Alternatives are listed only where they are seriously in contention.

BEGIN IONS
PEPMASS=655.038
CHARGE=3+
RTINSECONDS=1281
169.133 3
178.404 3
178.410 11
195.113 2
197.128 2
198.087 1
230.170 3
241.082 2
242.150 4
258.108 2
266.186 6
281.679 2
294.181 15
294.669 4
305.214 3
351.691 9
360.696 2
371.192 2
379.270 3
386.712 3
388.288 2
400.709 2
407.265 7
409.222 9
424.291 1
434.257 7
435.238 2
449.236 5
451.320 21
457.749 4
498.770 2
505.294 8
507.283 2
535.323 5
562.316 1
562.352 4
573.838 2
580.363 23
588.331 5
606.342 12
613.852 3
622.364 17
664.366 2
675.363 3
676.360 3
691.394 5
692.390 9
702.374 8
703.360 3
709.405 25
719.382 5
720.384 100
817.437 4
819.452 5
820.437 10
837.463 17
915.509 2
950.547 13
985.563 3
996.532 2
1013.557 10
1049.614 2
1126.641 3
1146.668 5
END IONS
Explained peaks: y1+ at 451.320; y2+ at 580.363; y3+ at 709.405; y4+ at 837.463; y5+ at 950.547; y6+ at 1049.614; y7+ at 1146.668; y7++ at 573.838; y8++ at 622.364; b1+ at 434.257; b2+ at 505.294; b3+ at 606.342; b4+ at 720.384; b5+ at 817.437; b7+ at 1013.557; b8+ at 1126.641; y2-H2O+ at 562.352; y2-H2O++ at 281.679; y3-H2O+ at 691.394; y4-H2O+ at 819.452; y4-NH3+ at 820.437; y8-NH3++ at 613.852; b3-H2O+ at 588.331; b4-H2O+ at 702.374; b4-NH3+ at 703.360; b7-NH3+ at 996.532; a4+ at 692.390; a7+ at 985.563; int. PV-CO at 169.133; int. PP at 195.113; int. PV at 197.128; int. IQ at 242.150; int. QE at 258.108; int. PPV at 294.181; int. IQE at 371.192; int. PPVI at 407.265; int. PPVIQ at 535.323; int. PPVIQE at 664.366; cleaved tag at 305.214
Potential peptides:
1) [+304.2071]-EATNPPVIQEEK[+304.2071] (confidence 99%)
Formula: C74[13C]14H145N17[15N]4O28
Monoisotopic mass: 1962.0919 Da
Explained intensity: 81%
Cleavages seen: 11 of 11
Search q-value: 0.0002
Species: Homo sapiens
Observed mass: 1962.092 Da

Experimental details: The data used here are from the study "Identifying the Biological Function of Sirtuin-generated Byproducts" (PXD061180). The sample material stems from Homo sapiens. Protease: trypsin. Acquisition: HCD on Orbitrap Fusion Lumos.